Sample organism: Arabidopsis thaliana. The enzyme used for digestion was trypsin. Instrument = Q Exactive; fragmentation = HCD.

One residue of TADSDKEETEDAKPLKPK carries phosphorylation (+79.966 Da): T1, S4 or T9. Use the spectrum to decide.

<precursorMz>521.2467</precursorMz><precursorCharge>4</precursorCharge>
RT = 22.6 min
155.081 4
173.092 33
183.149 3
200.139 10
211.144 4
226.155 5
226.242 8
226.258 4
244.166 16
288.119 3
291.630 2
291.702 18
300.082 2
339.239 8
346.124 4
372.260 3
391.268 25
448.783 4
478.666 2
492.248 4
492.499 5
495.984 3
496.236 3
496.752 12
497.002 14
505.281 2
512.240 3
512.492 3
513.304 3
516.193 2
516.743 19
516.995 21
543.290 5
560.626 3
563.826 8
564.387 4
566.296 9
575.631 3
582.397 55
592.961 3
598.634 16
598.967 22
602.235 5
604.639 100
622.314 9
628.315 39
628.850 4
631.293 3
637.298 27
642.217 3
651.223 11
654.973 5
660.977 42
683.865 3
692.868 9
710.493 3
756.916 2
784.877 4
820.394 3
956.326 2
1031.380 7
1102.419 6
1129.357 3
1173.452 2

b2 at 173.092, y16+++ at 637.298 and y17+++ at 660.977: consistent with S4, not with T1. On the basis of y14+++ at 543.290, y10++ at 563.826 and y12++ at 692.868, the site that fits is S4, not T9. The location is S4: TADS(ph)DKEETEDAKPLKPK.

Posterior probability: 0.98
Peak labels:
  155.081 b2-H2O
  173.092 b2
  183.149 int. PL-CO
  200.139 int. AK
  211.144 int. PL
  226.155 y2-H2O
  244.166 y2
  288.119 b3
  291.702 y5++
  339.239 int. KPL
  346.124 int. TED
  372.260 y3
  391.268 y7++
  448.783 y8++
  478.666 b8++
  495.984 y17++++
  496.236 y17++++ iso1
  496.752 parent-H3PO4++++
  497.002 parent-H3PO4++++ iso1
  513.304 y9++
  516.743 parent-H2O++++
  516.995 parent-NH3++++
  543.290 y14+++
  563.826 y10++
  582.397 y5
  602.235 b11-H3PO4++
  637.298 y16+++
  642.217 b11-H2O++
  651.223 b11++
  660.977 y17+++
  683.865 y12-H2O++
  692.868 y12++
  710.493 y6
  756.916 y13++
  956.326 b8